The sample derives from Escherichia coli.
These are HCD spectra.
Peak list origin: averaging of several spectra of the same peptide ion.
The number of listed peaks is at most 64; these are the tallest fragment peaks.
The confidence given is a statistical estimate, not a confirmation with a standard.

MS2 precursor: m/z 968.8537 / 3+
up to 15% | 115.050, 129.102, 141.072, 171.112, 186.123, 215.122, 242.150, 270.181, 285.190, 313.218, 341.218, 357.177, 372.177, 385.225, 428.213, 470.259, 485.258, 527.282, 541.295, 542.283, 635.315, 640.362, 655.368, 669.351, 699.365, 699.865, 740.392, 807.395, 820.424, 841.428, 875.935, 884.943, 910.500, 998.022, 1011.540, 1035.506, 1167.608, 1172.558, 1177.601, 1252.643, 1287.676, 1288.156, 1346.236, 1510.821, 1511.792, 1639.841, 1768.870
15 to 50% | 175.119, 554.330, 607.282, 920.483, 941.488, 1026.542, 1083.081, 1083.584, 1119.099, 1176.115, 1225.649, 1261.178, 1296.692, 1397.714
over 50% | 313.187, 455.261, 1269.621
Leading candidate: (carb)-AVVAAVDALGLLEEIKPHDLTVPYGDR (confidence 99%)
Formula: C130H210N34O41 | Calculated monoisotopic mass: 2903.5393 Da | Protein match: Valine--tRNA ligase (valS, P07118) | Taxon: Escherichia coli | Order not fixed by the main ion series: E14-I15, T21-V22, P23-D26
Assignments: 115.050 b1 | 171.112 internal VA | 175.119 y1 | 186.123 a2 | 242.150 internal VAA | 270.181 internal VVA | 285.190 a3 | 313.187 b3 | 341.218 internal VVAA | 357.177 internal AAVD | 372.177 internal LEE | 455.261 b5 | 485.258 internal LLEE | 554.330 b6 | 607.282 y5 | 635.315 y11++ | 669.351 b7 | 699.365 y12++ | 699.865 y12++ iso1 | 740.392 b8 | 807.395 y7 | 820.424 y14++ | 875.935 y15-H2O++ | 884.943 y15++ | 910.500 b10 | 920.483 y8 | 941.488 y16++ | 998.022 y17++ | 1026.542 y18++ | 1035.506 y9 | 1083.081 y19++ | 1083.584 y19++ iso1 | 1167.608 y21-NH3++ | 1172.558 y10 | 1176.115 y21++ | 1225.649 y22++ | 1261.178 y23++ | 1269.621 y11 | 1287.676 y24-H2O++ | 1288.156 y24-H2O++ iso1 | 1296.692 y24++ | 1397.714 y12 | 1639.841 y14 | 1768.870 y15